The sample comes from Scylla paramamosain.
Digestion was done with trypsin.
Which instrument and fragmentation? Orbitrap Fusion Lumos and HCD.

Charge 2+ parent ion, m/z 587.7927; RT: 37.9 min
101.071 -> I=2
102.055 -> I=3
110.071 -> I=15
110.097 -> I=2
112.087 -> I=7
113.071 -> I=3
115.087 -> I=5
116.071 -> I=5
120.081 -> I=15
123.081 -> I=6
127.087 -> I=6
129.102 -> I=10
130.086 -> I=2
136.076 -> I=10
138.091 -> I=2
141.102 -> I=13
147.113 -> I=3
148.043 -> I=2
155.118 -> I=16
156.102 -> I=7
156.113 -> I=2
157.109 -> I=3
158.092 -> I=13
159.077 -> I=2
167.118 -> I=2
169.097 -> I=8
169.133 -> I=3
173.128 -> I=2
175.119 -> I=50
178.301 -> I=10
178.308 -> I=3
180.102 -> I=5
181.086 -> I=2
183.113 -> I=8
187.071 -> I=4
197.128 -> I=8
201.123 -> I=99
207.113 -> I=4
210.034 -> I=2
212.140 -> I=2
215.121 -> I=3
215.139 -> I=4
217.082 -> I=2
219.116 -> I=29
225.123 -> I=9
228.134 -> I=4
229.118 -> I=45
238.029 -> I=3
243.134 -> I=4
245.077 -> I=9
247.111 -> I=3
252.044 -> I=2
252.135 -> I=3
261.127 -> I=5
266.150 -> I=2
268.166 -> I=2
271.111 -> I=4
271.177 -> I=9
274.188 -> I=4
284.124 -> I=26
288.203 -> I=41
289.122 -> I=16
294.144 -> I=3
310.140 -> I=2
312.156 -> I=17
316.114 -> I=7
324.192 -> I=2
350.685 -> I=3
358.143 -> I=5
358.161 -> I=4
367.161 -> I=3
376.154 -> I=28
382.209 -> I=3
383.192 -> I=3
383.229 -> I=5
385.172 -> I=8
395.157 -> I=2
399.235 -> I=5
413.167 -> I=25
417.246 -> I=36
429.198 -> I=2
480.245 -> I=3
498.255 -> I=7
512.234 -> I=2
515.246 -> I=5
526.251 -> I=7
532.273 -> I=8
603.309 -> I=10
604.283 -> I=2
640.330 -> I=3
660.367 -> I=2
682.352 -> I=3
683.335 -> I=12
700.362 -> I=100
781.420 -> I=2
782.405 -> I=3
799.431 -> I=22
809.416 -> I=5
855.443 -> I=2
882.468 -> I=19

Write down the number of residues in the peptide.
Length: 10 residues.

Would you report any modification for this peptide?
Yes, list oxidation on M3.

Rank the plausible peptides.
DIM[Oxidation]VPADELR
Posterior probability: 0.99
Also possible: none found

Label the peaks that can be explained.
y1 = 175.119 | y2 = 288.203 | y3 = 417.246 | y4 = 532.273 | y5 = 603.309 | y6 = 700.362 | y6^2 = 350.685 | y7 = 799.431 | b2 = 229.118 | b3 = 376.154 | y1-H2O = 157.109 | y1-NH3 = 158.092 | y2-NH3 = 271.177 | y3-H2O = 399.235 | y4-NH3 = 515.246 | y6-H2O = 682.352 | y6-NH3 = 683.335 | y7-H2O = 781.420 | y7-NH3 = 782.405 | y8-CH4SO = 882.468 | b3-CH4SO = 312.156 | b3-H2O = 358.143 | a2 = 201.123 | internal PA-CO = 141.102 | internal AD-CO = 159.077 | internal PA = 169.097 | internal VP-CO = 169.133 | internal AD = 187.071 | internal VP = 197.128 | internal EL-CO = 215.139 | internal DE-CO = 217.082 | internal M[Oxidation]V-CO = 219.116 | internal EL-H2O = 225.123 | internal EL = 243.134 | internal DE = 245.077 | internal M[Oxidation]V = 247.111 | internal IM[Oxidation] = 261.127 | internal VPA = 268.166 | internal PAD = 284.124 | internal ADE = 316.114 | internal DEL = 358.161 | internal VPAD = 383.192 | internal PADE = 413.167 | internal ADEL = 429.198 | internal PADEL = 526.251 | E immonium = 102.055 | R-NH3 immonium = 112.087

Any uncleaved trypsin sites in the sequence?
No site was missed.

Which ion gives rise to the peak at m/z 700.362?
m/z 700.362 is assigned as y6, that is, the last 6 residues (PADELR), charge 1+.

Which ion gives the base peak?
At m/z 700.362 the ion is y6, which denotes the last 6 residues (PADELR), charge 1+.